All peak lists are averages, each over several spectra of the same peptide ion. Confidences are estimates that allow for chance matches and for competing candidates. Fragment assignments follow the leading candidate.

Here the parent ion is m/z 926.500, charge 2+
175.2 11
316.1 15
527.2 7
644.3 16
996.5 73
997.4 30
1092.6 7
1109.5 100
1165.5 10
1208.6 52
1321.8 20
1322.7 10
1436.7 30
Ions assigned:
- 175.2: y_1 +R
- 996.5: y_9
- 1109.5: y_10 +L
- 1208.6: y_11 +V
- 1321.8: y_12 +L
- 1436.7: y_13 +D
- 644.3: b_6
- 1165.5: b_11
- 1092.6: y_10-NH3
- 997.4: y_9 iso1
- 1322.7: y_12 iso1
What it could be:
1. SQTVDLVLTAHPTQSVR (90%)
Chemical formula: C79H134N24O27
Matched intensity: 94%
Cleavages seen: 7 of 16
From protein: Phosphoenolpyruvate carboxylase 2 (PEP4, P51059)
Order not shown by the fragments: S1-V4, T9-H11, P12-V16

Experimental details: The specimen is from Zea mays. The fragments were produced by HCD. Fragment tolerance: 0.5 m/z.